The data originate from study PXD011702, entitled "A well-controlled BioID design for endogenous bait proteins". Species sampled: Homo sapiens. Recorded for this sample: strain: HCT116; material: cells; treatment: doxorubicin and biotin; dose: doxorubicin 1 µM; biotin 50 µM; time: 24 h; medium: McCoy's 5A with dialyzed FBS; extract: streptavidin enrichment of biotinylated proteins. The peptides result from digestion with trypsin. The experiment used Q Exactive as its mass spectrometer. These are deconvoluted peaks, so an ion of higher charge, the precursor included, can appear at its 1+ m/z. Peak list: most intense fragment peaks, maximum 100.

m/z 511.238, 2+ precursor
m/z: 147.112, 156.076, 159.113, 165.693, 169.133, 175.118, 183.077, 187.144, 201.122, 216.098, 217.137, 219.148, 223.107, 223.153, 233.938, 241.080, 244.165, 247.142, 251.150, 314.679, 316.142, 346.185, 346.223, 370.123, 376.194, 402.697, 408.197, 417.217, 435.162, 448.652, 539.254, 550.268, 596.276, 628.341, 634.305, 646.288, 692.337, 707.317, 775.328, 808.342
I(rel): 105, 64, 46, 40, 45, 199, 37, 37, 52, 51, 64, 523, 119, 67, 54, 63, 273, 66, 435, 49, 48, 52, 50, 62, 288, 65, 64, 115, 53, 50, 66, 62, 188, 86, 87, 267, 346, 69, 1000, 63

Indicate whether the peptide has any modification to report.
Negative.

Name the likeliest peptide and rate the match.
FVEGGDAGNR 99%

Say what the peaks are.
y8 (775.328), a2 (219.148), y7 (646.288), y1 (175.118), y4 (417.217), b2 (247.142), y3 (346.185)

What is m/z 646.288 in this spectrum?
m/z: 646.288 | Ion: y7 | Description: the last 7 residues (GGDAGNR), charge 1+